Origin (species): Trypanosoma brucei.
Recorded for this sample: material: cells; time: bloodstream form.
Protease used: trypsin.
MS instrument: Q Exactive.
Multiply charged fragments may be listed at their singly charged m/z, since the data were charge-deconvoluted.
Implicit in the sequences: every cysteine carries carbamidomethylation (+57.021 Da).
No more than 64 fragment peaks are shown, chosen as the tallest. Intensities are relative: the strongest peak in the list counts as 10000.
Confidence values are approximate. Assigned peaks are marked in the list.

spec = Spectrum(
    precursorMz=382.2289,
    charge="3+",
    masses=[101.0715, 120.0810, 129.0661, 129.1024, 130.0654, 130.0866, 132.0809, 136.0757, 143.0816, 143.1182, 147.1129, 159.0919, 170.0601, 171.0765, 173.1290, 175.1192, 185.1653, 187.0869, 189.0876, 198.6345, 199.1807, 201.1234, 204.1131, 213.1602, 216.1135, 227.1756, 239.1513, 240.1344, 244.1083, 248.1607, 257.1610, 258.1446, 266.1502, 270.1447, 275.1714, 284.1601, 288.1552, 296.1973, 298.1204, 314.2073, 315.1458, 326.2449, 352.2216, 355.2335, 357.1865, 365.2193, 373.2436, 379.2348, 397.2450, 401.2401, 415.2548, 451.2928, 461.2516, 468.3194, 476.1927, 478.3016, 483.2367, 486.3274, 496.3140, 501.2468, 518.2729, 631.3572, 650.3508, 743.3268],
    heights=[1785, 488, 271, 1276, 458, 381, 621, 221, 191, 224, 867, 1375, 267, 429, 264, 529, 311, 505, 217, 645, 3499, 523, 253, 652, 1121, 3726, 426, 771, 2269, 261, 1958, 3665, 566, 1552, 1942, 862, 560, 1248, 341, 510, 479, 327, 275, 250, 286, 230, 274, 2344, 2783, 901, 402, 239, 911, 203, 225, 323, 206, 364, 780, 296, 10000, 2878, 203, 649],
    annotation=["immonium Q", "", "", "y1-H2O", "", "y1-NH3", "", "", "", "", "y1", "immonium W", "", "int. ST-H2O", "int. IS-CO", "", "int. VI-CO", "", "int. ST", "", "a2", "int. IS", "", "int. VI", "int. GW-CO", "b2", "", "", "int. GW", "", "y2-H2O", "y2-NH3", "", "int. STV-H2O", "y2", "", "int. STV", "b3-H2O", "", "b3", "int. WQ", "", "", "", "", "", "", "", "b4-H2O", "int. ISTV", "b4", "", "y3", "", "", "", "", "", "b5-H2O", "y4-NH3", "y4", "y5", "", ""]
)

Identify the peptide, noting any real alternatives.
#1 IISTVIGWQK: 99%

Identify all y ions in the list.
y1, y2, y3, y4 and y5.

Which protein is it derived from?
Kinesin-like protein (Tb10.61.1750, Q388B7), residues 107 to 116.

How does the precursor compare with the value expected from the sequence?
Compared with the calculated m/z (382.2290), the error amounts to -0.3 ppm.